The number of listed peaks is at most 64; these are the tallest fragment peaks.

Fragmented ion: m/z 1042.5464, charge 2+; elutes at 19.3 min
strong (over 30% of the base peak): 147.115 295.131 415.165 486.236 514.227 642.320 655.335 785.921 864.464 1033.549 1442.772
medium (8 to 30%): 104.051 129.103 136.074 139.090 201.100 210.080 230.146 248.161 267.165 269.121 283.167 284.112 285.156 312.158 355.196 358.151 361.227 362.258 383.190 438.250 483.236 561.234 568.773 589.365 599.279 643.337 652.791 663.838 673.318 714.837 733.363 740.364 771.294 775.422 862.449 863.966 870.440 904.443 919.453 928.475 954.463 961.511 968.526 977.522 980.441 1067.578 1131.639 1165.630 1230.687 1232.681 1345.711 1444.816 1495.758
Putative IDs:
- MPEGVKPDVLVGSGELDLTK - high, 99%
Calculated mass: 2083.0871 Da
Mass error: -4.2 ppm
Matched intensity: 63%
Backbone bonds with an ion: 14 of 19
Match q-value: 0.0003
Measured neutral mass: 2083.078 Da
Order taken from the database: M1-P2, L10-V11, G14-E15, L16-L18
Fragment ions: 147.115 is y1 +K; 248.161 is y2 +T; 589.365 is y5 +LDL; 775.422 is y7 +GE; 862.449 is y8 +S; 919.453 is y9 +G; 1131.639 is y11 +LV; 1230.687 is y12 +V; 1345.711 is y13 +D; 1442.772 is y14 +P; 785.921 is y15^2 +K; 863.966 is y17^2 +GV; 928.475 is y18^2 +E; 358.151 is b3 +MPE; 415.165 is b4 +G; 514.227 is b5 +V; 642.320 is b6 +K; 1165.630 is b11; 655.335 is b13^2 +GS; 1495.758 is b15 +GE; 129.103 is y1-H2O; 230.146 is y2-H2O; 968.526 is y19-NH3^2; 201.100 is a2; 486.236 is a5; 1033.549 is prec-H2O^2; 312.158 is PDV internal; 383.190 is PEGV internal; 104.051 is imm(M); 864.464 is y17^2+i

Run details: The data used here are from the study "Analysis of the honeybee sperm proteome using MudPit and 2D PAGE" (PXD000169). This sample is of Apis mellifera origin. Semen from mature males pooled, sperm pelleted by repeated centrifugation in Hayes solution; trypsin digestion; MudPIT: strong cation exchange then C18 reverse-phase HPLC on Agilent QTOF; 2D PAGE spots on C18 with Agilent ion trap. Recorded for this sample: material: sperm; time: adult male, 2-3 weeks after emergence; method: MudPIT, strong cation exchange then C18, Agilent QTOF. Protease for the digest: trypsin.